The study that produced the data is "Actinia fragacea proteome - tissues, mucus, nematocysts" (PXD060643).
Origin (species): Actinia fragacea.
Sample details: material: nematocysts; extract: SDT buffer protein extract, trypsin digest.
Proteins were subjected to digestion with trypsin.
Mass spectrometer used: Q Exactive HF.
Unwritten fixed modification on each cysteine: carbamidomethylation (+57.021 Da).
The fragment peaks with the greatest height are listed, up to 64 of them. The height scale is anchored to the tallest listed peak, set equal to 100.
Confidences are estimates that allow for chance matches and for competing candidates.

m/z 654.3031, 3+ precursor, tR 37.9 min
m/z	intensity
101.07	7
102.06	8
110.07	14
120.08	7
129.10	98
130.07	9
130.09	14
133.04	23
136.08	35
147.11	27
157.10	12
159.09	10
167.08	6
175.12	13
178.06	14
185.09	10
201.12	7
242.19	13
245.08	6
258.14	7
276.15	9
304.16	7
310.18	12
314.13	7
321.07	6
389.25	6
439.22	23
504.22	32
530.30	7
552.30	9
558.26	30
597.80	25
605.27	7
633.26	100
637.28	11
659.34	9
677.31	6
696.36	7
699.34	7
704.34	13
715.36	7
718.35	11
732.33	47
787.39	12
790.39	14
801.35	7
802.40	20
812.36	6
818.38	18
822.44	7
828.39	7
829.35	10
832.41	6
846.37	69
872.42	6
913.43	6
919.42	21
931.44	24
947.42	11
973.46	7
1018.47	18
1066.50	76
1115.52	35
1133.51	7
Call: RTMDEVNPSESYIYEK
Conf.: 99%
Modifications: none; Matched intensity: 63%; Backbone bonds with an ion: 12 of 15; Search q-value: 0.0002; From protein: Tight junction protein ZO-1-like isoform X1 (LOC116307187, A0A6P8J083); Measured neutral mass: 1959.887 Da; Stretches of unproven order: R1-D4
Matched peaks:
101.07	7	?
102.06	8	imm. E
110.07	14	?
120.08	7	?
129.10	98	y1-H2O
130.07	9	?
130.09	14	y1-NH3
133.04	23	?
136.08	35	imm. Y
147.11	27	y1
157.10	12	PS-CO internal
159.09	10	?
167.08	6	PS-H2O internal
175.12	13	?
178.06	14	?
185.09	10	PS internal
201.12	7	?
242.19	13	?
245.08	6	DE internal
258.14	7	y2-H2O
276.15	9	y2
304.16	7	?
310.18	12	?
314.13	7	PSE internal
321.07	6	?
389.25	6	?
439.22	23	y3
504.22	32	b4
530.30	7	?
552.30	9	y4
558.26	30	y9²⁺
597.80	25	?
605.27	7	a5
633.26	100	b5
637.28	11	?
659.34	9	?
677.31	6	PSESYI internal
696.36	7	?
699.34	7	?
704.34	13	a6
715.36	7	y5
718.35	11	?
732.33	47	b6
787.39	12	?
790.39	14	?
801.35	7	?
802.40	20	y6
812.36	6	?
818.38	18	a7
822.44	7	?
828.39	7	?
829.35	10	b7-NH3
832.41	6	?
846.37	69	b7
872.42	6	?
913.43	6	y7-H2O
919.42	21	?
931.44	24	y7
947.42	11	?
973.46	7	?
1018.47	18	y8
1066.50	76	?
1115.52	35	y9
1133.51	7	?